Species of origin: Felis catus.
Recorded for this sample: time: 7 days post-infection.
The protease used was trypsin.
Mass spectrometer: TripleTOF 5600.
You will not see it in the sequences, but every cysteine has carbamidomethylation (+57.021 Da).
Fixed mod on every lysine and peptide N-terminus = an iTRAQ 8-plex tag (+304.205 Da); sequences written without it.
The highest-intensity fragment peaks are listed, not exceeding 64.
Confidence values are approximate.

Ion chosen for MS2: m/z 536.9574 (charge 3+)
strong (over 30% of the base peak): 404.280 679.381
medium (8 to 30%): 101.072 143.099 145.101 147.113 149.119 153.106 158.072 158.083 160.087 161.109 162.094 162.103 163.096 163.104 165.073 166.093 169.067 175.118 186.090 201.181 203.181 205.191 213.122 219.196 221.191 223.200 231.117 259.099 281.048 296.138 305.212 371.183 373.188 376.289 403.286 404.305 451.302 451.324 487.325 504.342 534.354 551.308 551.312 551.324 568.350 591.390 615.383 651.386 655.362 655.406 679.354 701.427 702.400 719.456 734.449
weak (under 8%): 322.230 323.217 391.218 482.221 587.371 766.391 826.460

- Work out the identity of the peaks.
  451.324 y1 | 655.362 y3 | 404.280 b1 | 551.312 b2 | 679.381 b3 | 534.354 y2-CH4SO | 376.289 a1 | 651.386 a3 | 101.072 immonium Q | 305.212 cleaved tag

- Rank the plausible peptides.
  1. VM[+15.9949]QFQGM[+15.9949]K, 0.90

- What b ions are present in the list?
  b1, b2 and b3.

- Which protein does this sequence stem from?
  Legumain (LGMN, A0ABI7XKC3), residues 280 to 287.